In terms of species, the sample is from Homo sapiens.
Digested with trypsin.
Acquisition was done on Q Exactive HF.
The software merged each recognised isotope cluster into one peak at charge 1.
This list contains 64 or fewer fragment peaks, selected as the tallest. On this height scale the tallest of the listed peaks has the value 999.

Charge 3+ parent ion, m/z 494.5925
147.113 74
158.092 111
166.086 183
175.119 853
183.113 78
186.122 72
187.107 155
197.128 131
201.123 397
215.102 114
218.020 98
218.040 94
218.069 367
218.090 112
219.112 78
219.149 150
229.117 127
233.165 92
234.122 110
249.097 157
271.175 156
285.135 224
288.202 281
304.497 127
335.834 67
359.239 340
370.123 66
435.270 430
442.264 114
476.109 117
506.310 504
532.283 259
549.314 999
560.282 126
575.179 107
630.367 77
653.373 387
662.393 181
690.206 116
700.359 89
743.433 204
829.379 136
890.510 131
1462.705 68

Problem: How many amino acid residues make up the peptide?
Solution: It contains 12 residues.

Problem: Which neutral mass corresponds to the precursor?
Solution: The expression (m/z − 1.00728) × 3 evaluates to 1480.756 Da.

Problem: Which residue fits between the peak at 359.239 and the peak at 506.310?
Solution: The gap amounts to 147.071; the matching residue is phenylalanine (F) at residue mass 147.068.

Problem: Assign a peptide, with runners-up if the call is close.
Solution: KVDVEEEFFALR
Confidence in the match: 0.99

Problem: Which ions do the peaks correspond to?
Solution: 175.12 y1; 288.20 y2; 359.24 y3; 506.31 y4; 653.37 y5; 442.26 b4; 700.36 b6; 829.38 b7; 158.09 y1-NH3; 271.18 y2-NH3

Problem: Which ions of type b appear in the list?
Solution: b4, b6 and b7.

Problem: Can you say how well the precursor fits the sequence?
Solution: The calculated m/z equals 494.5927; accordingly, the error equals -0.4 ppm.

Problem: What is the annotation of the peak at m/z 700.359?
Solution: It is b6 at m/z 700.359: the first 6 residues (KVDVEE), charge 1+.